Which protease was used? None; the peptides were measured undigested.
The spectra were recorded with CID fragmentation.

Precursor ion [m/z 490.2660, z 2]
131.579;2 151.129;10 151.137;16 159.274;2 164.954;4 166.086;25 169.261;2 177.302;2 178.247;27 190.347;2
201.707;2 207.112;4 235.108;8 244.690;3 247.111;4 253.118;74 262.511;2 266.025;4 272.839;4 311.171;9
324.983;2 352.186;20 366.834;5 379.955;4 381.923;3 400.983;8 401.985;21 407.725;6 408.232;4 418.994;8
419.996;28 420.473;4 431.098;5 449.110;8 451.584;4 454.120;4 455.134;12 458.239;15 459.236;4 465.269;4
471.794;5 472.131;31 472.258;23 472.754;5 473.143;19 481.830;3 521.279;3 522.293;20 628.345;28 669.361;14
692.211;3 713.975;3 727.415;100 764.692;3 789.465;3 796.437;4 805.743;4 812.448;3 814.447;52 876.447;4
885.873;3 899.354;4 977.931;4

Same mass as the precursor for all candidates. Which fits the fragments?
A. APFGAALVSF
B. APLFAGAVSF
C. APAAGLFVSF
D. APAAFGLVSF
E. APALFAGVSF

D, namely APAAFGLVSF. b and y ions that find a matching peak: 7 for A, 6 for B, 8 for C, 11 for D and 6 for E.

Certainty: 99%
Annotated peaks: y1 166.086, y2 253.118, y3 352.186, y4 465.269, y5 522.293, y6 669.361, b4 311.171, b5 458.239, b7 628.345, b8 727.415, b9 814.447, y2-H2O 235.108, b9-H2O 796.437